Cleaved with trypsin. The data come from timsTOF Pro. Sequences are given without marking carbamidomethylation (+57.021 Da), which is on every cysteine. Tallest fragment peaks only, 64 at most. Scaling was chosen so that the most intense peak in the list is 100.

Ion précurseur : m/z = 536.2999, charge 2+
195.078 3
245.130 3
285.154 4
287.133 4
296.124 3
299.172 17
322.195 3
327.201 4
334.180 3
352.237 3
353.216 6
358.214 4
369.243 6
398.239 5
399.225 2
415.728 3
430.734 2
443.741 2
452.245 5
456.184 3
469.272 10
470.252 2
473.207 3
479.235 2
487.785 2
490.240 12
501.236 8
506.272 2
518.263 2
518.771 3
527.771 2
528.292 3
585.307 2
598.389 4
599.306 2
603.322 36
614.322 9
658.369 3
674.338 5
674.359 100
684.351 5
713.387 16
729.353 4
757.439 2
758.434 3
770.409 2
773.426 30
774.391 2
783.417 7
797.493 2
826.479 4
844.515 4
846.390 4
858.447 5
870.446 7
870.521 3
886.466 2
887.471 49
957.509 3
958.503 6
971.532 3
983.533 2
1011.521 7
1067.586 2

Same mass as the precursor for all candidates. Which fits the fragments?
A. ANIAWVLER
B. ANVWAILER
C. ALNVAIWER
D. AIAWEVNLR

C - ALNVAIWER. Compare the matched b and y ions: 2 for A, 1 for B, 8 for C and 1 for D.

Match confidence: almost certain, 99%
Explained peaks: 674.359 y5 | 887.471 y7 | 603.322 y4 | 773.426 y6 | 299.172 b3 | 490.240 y3 | 469.272 b5 | 870.446 y7-NH3 | 398.239 b4 | 452.245 b5-NH3 | 287.133 y2-NH3 | 285.154 NVA internal | 327.201 LNV internal | 473.207 y3-NH3 | 585.307 y4-H2O | 983.533 y8-NH3